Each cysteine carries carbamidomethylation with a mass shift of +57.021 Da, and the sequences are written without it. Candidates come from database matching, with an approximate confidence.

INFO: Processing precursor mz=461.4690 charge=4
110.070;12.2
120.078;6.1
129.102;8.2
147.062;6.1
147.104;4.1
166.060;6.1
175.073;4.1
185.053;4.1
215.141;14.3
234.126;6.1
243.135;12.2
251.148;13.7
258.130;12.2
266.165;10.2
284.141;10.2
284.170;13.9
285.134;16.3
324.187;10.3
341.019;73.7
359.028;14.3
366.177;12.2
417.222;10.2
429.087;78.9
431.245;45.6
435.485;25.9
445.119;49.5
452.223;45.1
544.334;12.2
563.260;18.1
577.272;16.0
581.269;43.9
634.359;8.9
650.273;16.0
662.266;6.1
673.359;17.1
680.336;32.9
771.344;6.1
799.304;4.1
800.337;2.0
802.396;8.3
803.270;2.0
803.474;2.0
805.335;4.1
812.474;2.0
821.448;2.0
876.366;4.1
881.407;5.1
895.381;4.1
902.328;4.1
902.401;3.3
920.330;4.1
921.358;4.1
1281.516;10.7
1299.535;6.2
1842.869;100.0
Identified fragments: y3 431.245; y5 673.359; y14(3+) 577.272; b11(2+) 650.273; y2 284.170; b2 251.148; H immonium 110.070; b3 366.177; y4 544.334; b11-18 1281.516; y6 802.396; y1-18 129.102; b11 1299.535; F immonium 120.078; b13-18(2+) 771.344; b8-17 895.381
Rank 1: LHDKESSDEEEIFHK
How sure: very high, 99%
PTMs: none; Elemental formula: C79H119N21O30; Precursor error: +2.0 ppm; Explained intensity: 24%; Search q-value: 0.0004; Precursor neutral mass: 1841.847 Da

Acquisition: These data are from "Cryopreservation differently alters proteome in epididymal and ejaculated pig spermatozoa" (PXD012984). The analysed material came from Sus scrofa domesticus. Sperm pellets extracted in urea/thiourea/CHAPS buffer, cleaned by 1D SDS-PAGE, in-gel trypsin digestion; nanoLC C18 180 min gradient on TripleTOF 5600, data-dependent acquisition for the spectral library and SWATH for quantification. Sample conditions: material: spermatozoa. The proteins had been digested by trypsin. Instrument used: TripleTOF 5600.